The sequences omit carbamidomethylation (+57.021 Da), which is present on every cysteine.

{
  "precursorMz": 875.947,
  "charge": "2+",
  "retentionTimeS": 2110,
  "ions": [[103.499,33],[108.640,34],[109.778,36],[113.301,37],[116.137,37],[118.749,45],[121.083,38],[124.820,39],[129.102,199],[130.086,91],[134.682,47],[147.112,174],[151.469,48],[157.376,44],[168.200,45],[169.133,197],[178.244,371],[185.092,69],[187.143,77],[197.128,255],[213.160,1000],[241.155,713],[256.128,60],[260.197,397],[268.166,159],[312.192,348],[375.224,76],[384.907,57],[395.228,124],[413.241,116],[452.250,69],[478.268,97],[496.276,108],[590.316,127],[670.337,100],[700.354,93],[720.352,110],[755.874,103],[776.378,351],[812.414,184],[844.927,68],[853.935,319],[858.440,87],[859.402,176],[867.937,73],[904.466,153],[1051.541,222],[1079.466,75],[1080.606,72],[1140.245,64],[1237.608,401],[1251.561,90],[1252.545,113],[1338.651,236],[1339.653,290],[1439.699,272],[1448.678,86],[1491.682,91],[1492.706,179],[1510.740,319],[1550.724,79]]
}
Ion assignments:
147.112  y1 +K
260.197  y2 +L
375.224  y3 +D
590.316  y5 +TN
776.378  y7 +GE
904.466  y8 +K
1051.541  y9 +F
1237.608  y11 +GE
1338.651  y12 +T
1439.699  y13 +T
720.352  y13(2+)
1510.740  y14 +A
755.874  y14(2+)
812.414  y15(2+) +L
241.155  b2 +[Delta:H(2)C(2)]-TL
312.192  b3 +A
413.241  b4 +T
700.354  b7 +TGE
1491.682  b14
129.102  y1-H2O
130.086  y1-NH3
395.228  b4-H2O
496.276  b5-H2O
213.160  a2
1339.653  y12+i
Top hit: [Delta:H(2)C(2)]-TLATTGEFKGETNDLK
Estimated confidence: moderate, 80%
Not ruled out: none
Precursor neutral mass: 1749.879 Da

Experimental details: The sample analysed here came from Prevotella intermedia ATCC 25611 = DSM 20706. Sample details: strain: ATCC 25611. The proteins underwent trypsin digestion. Which instrument? Orbitrap Fusion Lumos.